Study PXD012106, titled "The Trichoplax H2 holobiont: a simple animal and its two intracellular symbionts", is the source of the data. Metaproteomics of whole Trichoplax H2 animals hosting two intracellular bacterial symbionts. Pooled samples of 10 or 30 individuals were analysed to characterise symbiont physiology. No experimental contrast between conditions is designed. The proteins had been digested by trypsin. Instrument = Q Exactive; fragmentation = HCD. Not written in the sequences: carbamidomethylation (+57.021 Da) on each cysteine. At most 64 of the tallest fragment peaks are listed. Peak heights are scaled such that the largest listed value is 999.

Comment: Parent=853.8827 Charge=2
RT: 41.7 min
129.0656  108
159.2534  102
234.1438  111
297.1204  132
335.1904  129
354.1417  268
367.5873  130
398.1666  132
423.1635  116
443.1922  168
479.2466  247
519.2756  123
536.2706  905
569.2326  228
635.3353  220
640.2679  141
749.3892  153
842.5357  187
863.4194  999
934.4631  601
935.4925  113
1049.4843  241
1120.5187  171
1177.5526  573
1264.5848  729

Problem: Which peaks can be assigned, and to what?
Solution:
y2 +SK	234.1438
y3 +T	335.1904
y5 +GS	479.2466
y6 +G	536.2706
y7 +V	635.3353
y8 +N	749.3892
y10 +GG	863.4194
y11 +A	934.4631
y12 +D	1049.4843
y13 +A	1120.5187
y14 +G	1177.5526
y15 +S	1264.5848
b2 +GA	129.0656
b6	443.1922
b4-H2O	297.1204
b5-H2O	354.1417
b8-H2O	569.2326
b9-H2O	640.2679

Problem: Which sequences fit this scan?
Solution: GAEGGASGADAGGNVGGSTSK
P(correct): 99%
Alternatives: none

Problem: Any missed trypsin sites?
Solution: Missed cleavages: none.